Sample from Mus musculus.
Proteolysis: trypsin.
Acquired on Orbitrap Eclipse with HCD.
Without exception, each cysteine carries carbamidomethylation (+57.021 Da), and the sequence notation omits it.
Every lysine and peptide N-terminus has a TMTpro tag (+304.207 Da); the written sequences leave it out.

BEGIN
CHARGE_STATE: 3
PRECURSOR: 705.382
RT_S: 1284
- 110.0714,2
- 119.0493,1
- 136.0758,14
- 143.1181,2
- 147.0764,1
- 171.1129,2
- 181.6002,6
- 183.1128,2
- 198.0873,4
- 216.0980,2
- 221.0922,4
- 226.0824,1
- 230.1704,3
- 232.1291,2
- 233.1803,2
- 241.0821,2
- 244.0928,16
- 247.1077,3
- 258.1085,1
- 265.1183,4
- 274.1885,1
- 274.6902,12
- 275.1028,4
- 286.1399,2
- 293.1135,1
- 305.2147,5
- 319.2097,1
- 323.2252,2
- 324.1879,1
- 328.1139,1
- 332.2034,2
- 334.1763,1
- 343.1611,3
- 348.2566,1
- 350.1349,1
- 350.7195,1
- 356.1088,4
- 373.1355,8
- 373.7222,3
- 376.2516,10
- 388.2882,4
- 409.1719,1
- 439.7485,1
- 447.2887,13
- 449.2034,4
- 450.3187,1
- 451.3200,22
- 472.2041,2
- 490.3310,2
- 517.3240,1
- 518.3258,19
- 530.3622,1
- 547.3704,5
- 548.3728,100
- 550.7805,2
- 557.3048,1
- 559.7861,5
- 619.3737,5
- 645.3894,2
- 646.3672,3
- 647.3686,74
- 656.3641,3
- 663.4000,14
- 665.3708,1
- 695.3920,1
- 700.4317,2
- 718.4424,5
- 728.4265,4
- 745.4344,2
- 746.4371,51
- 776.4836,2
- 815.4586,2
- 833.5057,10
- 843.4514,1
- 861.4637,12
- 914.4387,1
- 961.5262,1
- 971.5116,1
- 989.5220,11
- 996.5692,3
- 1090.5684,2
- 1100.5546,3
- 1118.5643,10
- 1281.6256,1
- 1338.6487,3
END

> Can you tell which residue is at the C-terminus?
Lysine, K.

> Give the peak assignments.
451.3200	y1
548.3728	y2
274.6902	y2^2+
663.4000	y3
332.2034	y3^2+
776.4836	y4
833.5057	y5
996.5692	y6
376.2516	b1
447.2887	b2
518.3258	b3
647.3686	b4
746.4371	b5
861.4637	b6
989.5220	b7
1118.5643	b8
1281.6256	b9
1338.6487	b10
530.3622	y2-H2O
645.3894	y3-H2O
646.3672	y3-NH3
728.4265	b5-H2O
843.4514	b6-H2O
971.5116	b7-H2O
1100.5546	b8-H2O
348.2566	a1
490.3310	a3
619.3737	a4
718.4424	a5
961.5262	a7
1090.5684	a8
143.1181	int GL-CO
171.1129	int GL
216.0980	int N(deam)Q-CO
221.0922	int YG
244.0928	int N(deam)Q
258.1085	int QE
265.1183	int EY-CO
275.1028	int EY-H2O
286.1399	int GLD
293.1135	int EY
334.1763	int YGL
343.1611	int VN(deam)Q
350.1349	int EYG
373.1355	int N(deam)QE
449.2034	int YGLD
472.2041	int EVN(deam)Q
136.0758	Y immonium
305.2147	whole tag

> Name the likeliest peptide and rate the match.
AAAEVN(deam)QEYGLDPK (prob. 99%)

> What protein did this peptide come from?
Fumarate hydratase, mitochondrial (Fh, P97807), residues 99 to 112.